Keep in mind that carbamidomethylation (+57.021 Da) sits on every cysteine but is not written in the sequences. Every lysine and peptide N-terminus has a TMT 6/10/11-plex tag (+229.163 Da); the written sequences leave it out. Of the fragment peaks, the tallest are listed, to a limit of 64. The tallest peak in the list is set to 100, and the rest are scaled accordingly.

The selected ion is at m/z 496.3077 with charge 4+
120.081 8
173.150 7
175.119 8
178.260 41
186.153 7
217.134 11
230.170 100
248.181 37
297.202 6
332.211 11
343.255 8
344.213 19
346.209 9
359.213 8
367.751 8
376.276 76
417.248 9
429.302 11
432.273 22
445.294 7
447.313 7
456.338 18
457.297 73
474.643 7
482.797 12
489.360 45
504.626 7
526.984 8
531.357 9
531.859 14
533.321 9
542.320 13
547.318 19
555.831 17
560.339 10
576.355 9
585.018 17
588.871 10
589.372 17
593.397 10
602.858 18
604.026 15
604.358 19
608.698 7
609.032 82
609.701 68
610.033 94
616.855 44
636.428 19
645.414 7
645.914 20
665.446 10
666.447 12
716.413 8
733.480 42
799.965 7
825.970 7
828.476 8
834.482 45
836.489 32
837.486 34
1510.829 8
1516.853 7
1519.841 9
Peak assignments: y1 +K 376.28, y2 +I 489.36, y3 +F 636.43, y4 +P 733.48, y5 2+ +R 445.29, y5 3+ 297.20, y7 2+ +TE 560.34, b2 2+ +FK 367.75, b3 2+ +E 432.27, b4 2+ +T 482.80, b5 2+ +E 547.32, b6 3+ +R 417.25, b6-NH3 2+ 616.86, imm F 120.08, tag ion 230.17
Possible peptides: {"FKETERPFIK": 0.99}
Formula: C85[13C]12H155N18[15N]3O22
Theoretical neutral mass: 1981.1969 Da
Explained intensity: 31%
Cleavages seen: 8 of 9
Organism: Cricetulus griseus
Neutral mass: 1981.202 Da
Order not fixed by the main ion series: F1-K2

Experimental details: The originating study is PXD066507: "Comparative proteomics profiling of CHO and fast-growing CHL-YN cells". Sample species: Cricetulus griseus. Enzymatic digestion was performed using trypsin. MS instrument: Orbitrap Fusion Lumos | fragmentation: HCD.